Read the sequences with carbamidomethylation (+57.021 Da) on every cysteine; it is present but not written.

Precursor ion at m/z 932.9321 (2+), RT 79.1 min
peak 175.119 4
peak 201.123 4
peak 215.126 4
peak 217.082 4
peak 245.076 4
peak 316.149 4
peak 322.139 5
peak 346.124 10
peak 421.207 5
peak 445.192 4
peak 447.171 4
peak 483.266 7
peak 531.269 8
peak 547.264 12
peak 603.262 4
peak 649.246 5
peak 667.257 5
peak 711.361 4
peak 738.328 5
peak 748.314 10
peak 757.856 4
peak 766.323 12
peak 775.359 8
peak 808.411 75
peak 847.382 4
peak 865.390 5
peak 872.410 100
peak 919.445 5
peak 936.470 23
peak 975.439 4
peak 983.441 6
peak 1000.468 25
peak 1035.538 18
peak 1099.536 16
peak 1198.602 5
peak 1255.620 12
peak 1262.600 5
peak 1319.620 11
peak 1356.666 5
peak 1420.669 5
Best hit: VTDETGYVQPPMPQM[Oxidation]R, 75%; or VTDETGYVQPPM[Oxidation]PQMR, 25%
Too few site-determining ions to place the modification firmly.
Labelled peaks (top candidate):
y1+	175.119
y4+	547.264
y6+	775.359
y7+	872.410
y8+	1000.468
y9+	1099.536
y10+	1262.600
y11+	1319.620
y12+	1420.669
b2+	201.123
b3+	316.149
b4+	445.192
b6+	603.262
b7+	766.323
b8+	865.390
y4-CH4SO+	483.266
y6-CH4SO+	711.361
y7-CH4SO+	808.411
y8-CH4SO+	936.470
y8-NH3+	983.441
y9-CH4SO+	1035.538
y10-CH4SO+	1198.602
y11-CH4SO+	1255.620
y12-CH4SO+	1356.666
b7-H2O+	748.314
b8-H2O+	847.382
b9-H2O+	975.439
a7+	738.328
int TD	217.082
int DE	245.076
int TGY	322.139
int TDE	346.124
int TGYV	421.207
int TDET	447.171

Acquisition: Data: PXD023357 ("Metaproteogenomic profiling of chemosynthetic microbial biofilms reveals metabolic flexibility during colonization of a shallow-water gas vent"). Recorded for this sample: organism: microbial mat metagenome (Epsilon- and Gammaproteobacteria); material: filamentous microbial biofilm; setting: shallow-water marine gas vent, about 3 m depth; extract: total protein, Laemmli buffer and urea, in-gel trypsin digest; method: label-free nanoLC-MS/MS, C18, Q Exactive HF, data-dependent acquisition. The proteins underwent trypsin digestion.